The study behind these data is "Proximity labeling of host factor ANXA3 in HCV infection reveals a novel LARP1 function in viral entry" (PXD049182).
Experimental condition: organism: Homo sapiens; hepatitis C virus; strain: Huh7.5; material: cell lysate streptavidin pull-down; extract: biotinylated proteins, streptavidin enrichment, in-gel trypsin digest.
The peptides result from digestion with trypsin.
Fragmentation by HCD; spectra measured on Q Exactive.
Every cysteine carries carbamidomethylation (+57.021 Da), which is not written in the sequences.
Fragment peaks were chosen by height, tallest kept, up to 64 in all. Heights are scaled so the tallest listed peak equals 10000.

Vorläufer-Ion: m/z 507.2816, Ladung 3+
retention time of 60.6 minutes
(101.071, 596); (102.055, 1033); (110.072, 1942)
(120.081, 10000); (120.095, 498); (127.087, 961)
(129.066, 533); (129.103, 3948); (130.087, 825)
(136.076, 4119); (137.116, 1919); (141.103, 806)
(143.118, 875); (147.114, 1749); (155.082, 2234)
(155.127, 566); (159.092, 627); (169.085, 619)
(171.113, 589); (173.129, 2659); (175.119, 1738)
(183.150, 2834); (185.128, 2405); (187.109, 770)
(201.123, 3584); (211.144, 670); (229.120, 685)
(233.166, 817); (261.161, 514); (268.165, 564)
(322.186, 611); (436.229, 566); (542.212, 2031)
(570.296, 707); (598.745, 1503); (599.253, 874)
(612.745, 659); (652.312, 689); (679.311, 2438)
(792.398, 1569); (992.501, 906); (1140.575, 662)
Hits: {"LGPLFSLLNENHR[Label:13C(6)15N(4)]": "99%"}
Modified residues: a heavy SILAC label on R13 | Chemical formula: C62[13C]6H108N16[15N]4O19 | Calculated mass: 1518.8182 Da | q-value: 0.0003 | From protein: 26S proteasome non-ATPase regulatory subunit 5 (PSMD5, Q16401) | Protein positions: 46-58 | Observed mass: 1518.823 Da
What each peak is:
| m/z | ion |
|---|---|
| 102.055 | immonium E |
| 110.072 | immonium H |
| 120.081 | immonium F |
| 143.118 | a2 |
| 171.113 | b2 |
| 185.128 | y1 |
| 268.165 | b3 |
| 322.186 | y2 |
| 436.229 | y3 |
| 570.296 | y9 2+ |
| 679.311 | y5 |
| 792.398 | y6 |